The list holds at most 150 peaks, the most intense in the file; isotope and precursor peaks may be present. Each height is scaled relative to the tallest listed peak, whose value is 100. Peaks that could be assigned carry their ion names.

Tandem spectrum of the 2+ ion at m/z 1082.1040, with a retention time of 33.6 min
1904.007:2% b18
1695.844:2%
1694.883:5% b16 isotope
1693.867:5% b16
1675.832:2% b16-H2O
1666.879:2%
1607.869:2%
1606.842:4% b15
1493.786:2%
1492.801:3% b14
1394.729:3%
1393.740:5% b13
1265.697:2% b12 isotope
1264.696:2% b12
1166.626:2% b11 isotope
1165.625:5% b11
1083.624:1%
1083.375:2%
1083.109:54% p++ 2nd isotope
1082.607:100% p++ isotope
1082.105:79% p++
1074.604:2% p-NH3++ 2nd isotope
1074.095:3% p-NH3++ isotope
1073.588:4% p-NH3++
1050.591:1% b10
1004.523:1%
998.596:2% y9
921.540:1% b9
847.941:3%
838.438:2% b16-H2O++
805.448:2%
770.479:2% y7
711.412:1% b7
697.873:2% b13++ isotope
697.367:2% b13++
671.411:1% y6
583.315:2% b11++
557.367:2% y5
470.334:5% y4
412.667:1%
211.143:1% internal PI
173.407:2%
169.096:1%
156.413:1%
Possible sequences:
1. AVALAERPIEDVEVNSPLIK | 0.99
Modified residues: none | Precursor error: -0.6 ppm | Intensity explained: 93% | Cleavages seen: 10 of 19 | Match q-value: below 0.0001 | Measured neutral mass: 2162.193 Da | Residues whose order the peaks leave open: A1-R7, P8-I9, P17-L18, I19-K20

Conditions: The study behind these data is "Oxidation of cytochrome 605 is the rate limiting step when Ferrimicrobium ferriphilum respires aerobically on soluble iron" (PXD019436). Derived from Ferrimicrobium acidiphilum DSM 19497. The study asks which respiratory proteins let the acidophilic actinobacterium Ferrimicrobium acidiphilum oxidise extracellular ferrous iron, combining in situ absorbance kinetics on intact cells with genomic and proteomic analysis. For the proteome, a single cell pellet was digested and fractionated offline into 12 fractions, each analysed by LC-MS/MS. Protein cleavage by trypsin. Tandem mass spectra were obtained on Orbitrap Fusion by means of HCD fragmentation.